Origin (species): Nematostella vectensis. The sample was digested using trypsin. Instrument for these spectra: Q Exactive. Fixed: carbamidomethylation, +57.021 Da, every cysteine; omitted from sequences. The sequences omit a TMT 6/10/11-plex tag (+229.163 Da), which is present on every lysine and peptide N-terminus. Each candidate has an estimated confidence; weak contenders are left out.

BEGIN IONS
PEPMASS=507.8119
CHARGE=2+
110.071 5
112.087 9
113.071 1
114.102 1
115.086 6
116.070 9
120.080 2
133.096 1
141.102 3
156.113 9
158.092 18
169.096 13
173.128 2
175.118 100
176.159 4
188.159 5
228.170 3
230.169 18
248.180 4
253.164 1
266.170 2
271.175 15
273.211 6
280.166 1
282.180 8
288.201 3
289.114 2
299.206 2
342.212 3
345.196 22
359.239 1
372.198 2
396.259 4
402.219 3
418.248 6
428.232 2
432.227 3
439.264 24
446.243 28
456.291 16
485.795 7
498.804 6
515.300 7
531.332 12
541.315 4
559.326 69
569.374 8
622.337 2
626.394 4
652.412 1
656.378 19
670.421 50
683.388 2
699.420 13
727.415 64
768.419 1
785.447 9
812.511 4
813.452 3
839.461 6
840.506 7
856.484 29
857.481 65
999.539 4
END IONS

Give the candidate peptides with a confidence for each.
DTLPALR
Probability: 0.99
Close rivals: none in contention

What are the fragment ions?
112.087 -> R-NH3 immonium, 141.102 -> PA-CO internal, 158.092 -> y1-NH3, 169.096 -> PA internal, 175.118 -> y1, 230.169 -> tag ion, 271.175 -> y2-NH3, 282.180 -> LPA internal, 288.201 -> y2, 342.212 -> y3-NH3, 345.196 -> b1, 359.239 -> y3, 418.248 -> a2, 428.232 -> b2-H2O, 439.264 -> y4-NH3, 446.243 -> b2, 456.291 -> y4, 498.804 -> prec-H2O++, 531.332 -> a3, 541.315 -> b3-H2O, 559.326 -> b3, 569.374 -> y5, 652.412 -> y6-H2O, 656.378 -> b4, 670.421 -> y6, 699.420 -> a5, 727.415 -> b5, 840.506 -> b6

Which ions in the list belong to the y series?
y1, y2, y3, y4, y5 and y6.

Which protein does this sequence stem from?
dynamin GTPase (NEMVEDRAFT_v1g174867, A7SVT4), residues 291 to 297.